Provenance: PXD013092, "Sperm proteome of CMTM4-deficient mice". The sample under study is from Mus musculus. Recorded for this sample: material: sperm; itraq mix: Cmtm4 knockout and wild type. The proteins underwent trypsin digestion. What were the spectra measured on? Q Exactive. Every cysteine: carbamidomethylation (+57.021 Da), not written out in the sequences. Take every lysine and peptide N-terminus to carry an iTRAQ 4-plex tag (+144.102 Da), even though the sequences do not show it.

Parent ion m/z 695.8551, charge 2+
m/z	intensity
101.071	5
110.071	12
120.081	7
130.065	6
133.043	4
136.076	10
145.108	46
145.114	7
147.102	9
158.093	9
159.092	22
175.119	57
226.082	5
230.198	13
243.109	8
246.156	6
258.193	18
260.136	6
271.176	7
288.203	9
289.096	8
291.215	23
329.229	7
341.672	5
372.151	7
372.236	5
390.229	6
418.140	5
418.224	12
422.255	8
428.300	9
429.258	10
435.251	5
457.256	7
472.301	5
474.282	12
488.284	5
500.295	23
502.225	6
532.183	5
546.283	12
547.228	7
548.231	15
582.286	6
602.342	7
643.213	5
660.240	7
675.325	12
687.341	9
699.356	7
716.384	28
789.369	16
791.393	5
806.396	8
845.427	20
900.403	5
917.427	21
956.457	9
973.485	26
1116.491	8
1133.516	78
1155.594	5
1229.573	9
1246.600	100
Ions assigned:
| m/z | ion |
|---|---|
| 175.119 | y1 |
| 288.203 | y2 |
| 474.282 | y3 |
| 602.342 | y4 |
| 716.384 | y5 |
| 845.427 | y6 |
| 973.485 | y7 |
| 1133.516 | y8 |
| 258.193 | b1 |
| 418.224 | b2 |
| 546.283 | b3 |
| 675.325 | b4 |
| 789.369 | b5 |
| 917.427 | b6 |
| 158.093 | y1-NH3 |
| 271.176 | y2-NH3 |
| 457.256 | y3-NH3 |
| 699.356 | y5-NH3 |
| 956.457 | y7-NH3 |
| 1116.491 | y8-NH3 |
| 900.403 | b6-NH3 |
| 230.198 | a1 |
| 390.229 | a2 |
| 687.341 | prec-NH3²⁺ |
| 243.109 | int(NQ) |
| 289.096 | int(CQ) |
| 372.151 | int(QEN) |
| 418.140 | int(CQE) |
| 532.183 | int(CQEN) |
| 101.071 | imm. Q |
| 133.043 | imm. C(cam) |
| 159.092 | imm. W |
| 145.108 | intact tag |
Top candidate: LCQENQWLR - 0.99
Molecular formula: C57[13C]3H95N18[15N]O17S | Calculated monoisotopic mass: 1389.6945 Da | Precursor mass error: +0.8 ppm | Matched intensity: 60% | Bonds covered: 8 of 8 | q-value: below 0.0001 | Observed mass: 1389.696 Da | Stretches of unproven order: none